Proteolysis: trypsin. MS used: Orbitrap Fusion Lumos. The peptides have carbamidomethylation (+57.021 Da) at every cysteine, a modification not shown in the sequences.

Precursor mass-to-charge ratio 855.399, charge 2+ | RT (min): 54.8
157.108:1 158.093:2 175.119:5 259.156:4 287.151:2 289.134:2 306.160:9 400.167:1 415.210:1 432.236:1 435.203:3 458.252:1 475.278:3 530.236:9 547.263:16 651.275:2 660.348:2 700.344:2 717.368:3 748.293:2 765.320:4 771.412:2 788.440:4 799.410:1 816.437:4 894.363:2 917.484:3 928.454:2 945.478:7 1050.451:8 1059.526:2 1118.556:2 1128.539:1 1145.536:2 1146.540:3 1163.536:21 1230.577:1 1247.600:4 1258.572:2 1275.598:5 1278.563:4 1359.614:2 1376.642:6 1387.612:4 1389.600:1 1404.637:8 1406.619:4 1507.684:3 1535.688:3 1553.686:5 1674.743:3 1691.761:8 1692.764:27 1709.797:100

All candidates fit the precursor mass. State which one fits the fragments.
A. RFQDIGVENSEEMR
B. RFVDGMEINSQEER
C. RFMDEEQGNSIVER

A
b and y ions that find a matching peak: 21 for A, 4 for B and 5 for C.

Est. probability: 99%
Peaks accounted for: {"precursor": 1709.80, "y10": 1163.54, "b4": 547.26, "y2": 306.16, "b4-NH3": 530.24, "b12": 1404.64, "y9": 1050.45, "b8": 945.48, "a12": 1376.64, "y1": 175.12, "b11": 1275.60, "y13": 1553.69, "b7": 816.44, "a11": 1247.60, "a7": 788.44, "y12": 1406.62, "y11": 1278.56, "y6": 765.32, "b12-NH3": 1387.61, "b6": 717.37, "b13": 1535.69, "a8": 917.48, "y3": 435.20, "a13": 1507.68, "y7": 894.36, "b9": 1059.53, "b2-NH3": 287.15, "b11-NH3": 1258.57, "y2-NH3": 289.13, "y1-NH3": 158.09, "b8-NH3": 928.45, "y10-H2O": 1145.54, "b5": 660.35, "y6-NH3": 748.29, "b6-NH3": 700.34, "y5": 651.28, "b3": 432.24, "y12-NH3": 1389.60, "y1-H2O": 157.11, "b7-NH3": 799.41, "b3-NH3": 415.21, "b10-H2O": 1128.54}